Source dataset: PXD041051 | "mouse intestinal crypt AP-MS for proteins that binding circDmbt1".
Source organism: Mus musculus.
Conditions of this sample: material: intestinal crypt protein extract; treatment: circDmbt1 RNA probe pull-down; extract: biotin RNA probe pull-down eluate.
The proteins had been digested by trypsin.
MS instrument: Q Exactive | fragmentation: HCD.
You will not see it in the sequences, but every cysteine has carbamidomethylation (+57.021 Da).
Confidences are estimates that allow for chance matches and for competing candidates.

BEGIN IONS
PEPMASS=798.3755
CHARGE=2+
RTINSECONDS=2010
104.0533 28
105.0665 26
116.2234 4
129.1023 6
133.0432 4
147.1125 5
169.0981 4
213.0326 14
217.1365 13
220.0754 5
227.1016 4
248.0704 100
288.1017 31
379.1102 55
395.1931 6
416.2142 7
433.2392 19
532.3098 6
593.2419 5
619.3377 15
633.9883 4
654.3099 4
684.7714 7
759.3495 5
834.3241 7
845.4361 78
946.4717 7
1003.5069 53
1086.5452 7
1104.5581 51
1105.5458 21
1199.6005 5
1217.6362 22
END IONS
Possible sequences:
#1 SCMLTGTPESVQSAK | 99%
Chemical formula: C64H110N18O25S2
Error: +2.1 ppm
Share of listed intensity explained: 76%
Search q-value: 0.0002
Interpreted peaks: 104.05 -> M immonium | 129.10 -> y1-H2O | 133.04 -> C(cam) immonium | 147.11 -> y1 | 220.08 -> a2 | 227.10 -> internal PE | 248.07 -> b2 | 379.11 -> b3 | 416.21 -> y4-NH3 | 433.24 -> y4 | 532.31 -> y5 | 593.24 -> b5 | 619.34 -> y6 | 845.44 -> y8 | 946.47 -> y9 | 1003.51 -> y10 | 1086.55 -> y11-H2O | 1104.56 -> y11 | 1217.64 -> y12